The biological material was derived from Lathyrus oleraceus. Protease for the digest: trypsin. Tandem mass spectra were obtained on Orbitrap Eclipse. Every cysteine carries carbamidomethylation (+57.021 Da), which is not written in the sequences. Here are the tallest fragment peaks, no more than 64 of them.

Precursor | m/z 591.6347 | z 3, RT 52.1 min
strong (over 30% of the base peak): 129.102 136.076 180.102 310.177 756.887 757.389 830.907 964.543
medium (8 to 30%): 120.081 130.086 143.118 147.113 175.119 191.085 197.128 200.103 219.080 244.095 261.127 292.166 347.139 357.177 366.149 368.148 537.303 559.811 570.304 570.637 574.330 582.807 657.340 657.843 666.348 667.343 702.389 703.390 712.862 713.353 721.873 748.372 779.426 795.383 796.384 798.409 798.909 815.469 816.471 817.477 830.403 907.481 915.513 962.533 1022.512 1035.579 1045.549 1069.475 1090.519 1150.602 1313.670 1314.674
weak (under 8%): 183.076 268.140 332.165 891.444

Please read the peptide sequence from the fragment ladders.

The precursor at m/z 591.6347 with charge 3+ has a neutral mass of 1771.882 Da.

y-ion series, C-terminus onward, starting at 19.018 (water plus a proton):
y1 147.113: +128.095 = K
y2 310.177: +163.064 = Y
y4 537.303: +227.126 = possibly A + R, or L/I + N, or Q + V
y5 666.348: +129.045 = E
y6 779.426: +113.078 = L/I
y7 907.481: +128.055 = Q
y8 1022.512: +115.031 = D
y9 1150.602: +128.090 = K
y10 1313.670: +163.068 = Y
Whole peptide (MH+) minus the last y ion: 459.22 = an unassigned stretch

b ladder from the N-terminus, baseline proton = 1.007:
b2 261.127: +260.120 = possibly L/I + M(+15.99), or P + Y
b3 332.165: +71.038 = A

b 332.165 plus y 1313.670 differs from the neutral mass plus two protons by 128.06 = Q

Combined: <260.120>AQYKDQLE<227.126>YK. These steps give only the mass of each gap. L = Leu or Ile.

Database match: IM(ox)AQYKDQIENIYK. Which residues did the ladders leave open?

260.120 = IM(ox) (calculated 260.119)
227.126 = NI (calculated 227.127)
Whole peptide: calculated 1771.881 Da, measured 1771.882.

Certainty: very high
Fragment annotation: 147.113 y1+; 310.177 y2+; 537.303 y4+; 666.348 y5+; 779.426 y6+; 907.481 y7+; 1022.512 y8+; 1150.602 y9+; 1313.670 y10+; 657.340 y10++; 756.887 y12++; 830.403 y13++; 261.127 b2+; 332.165 b3+; 129.102 y1-H2O+; 130.086 y1-NH3+; 292.166 y2-H2O+; 712.862 y11-NH3++; 748.372 y12-NH3++; 798.409 y13-CH4SO++; 197.128 b2-CH4SO+; 1090.519 b9-NH3+; 570.304 parent-CH4SO+++; 347.139 M(ox)AQ internal; 357.177 DQI internal; 136.076 imm(Y); 570.637 parent-CH4SO+++ isotope; 657.843 y10++ isotope; 757.389 y12++ isotope; 798.909 y13-CH4SO++ isotope; 830.907 y13++ isotope
Further peaks fit a co-eluting peptide: M(ox)AFLQANITR, charge 2, m/z 590.81; its peaks: 175.119 y1+; 219.080 b2+; 366.149 b3+; 574.330 y5+; 702.389 y6+; 815.469 y7+